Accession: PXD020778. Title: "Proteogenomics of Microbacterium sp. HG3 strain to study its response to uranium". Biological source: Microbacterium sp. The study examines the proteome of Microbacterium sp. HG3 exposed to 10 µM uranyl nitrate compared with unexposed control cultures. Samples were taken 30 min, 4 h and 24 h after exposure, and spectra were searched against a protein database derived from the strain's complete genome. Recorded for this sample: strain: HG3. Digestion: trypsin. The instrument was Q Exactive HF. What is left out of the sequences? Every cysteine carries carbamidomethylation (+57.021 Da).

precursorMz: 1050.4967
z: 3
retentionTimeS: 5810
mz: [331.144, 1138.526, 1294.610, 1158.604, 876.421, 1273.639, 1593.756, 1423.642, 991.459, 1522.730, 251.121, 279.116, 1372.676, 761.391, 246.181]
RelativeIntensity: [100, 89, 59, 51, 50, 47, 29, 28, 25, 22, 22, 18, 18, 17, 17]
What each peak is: 246.181 -> y2, 251.121 -> internal MF-CO, 279.116 -> internal MF, 331.144 -> b3, 761.391 -> y6, 876.421 -> y7, 991.459 -> y8, 1138.526 -> y9, 1294.610 -> y11, 1423.642 -> y12, 1522.730 -> y13, 1593.756 -> y14
Peptide call: AQMFSLDDANVHNIAVEGVFDDCQNLVK [90%]
Precursor mass error: +2.8 ppm
Matched intensity: 80%
Backbone bonds with an ion: 10 of 27
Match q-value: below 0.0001
Protein match: Threonine synthase (thrC, A0A4Y4B651)
Precursor neutral mass: 3148.468 Da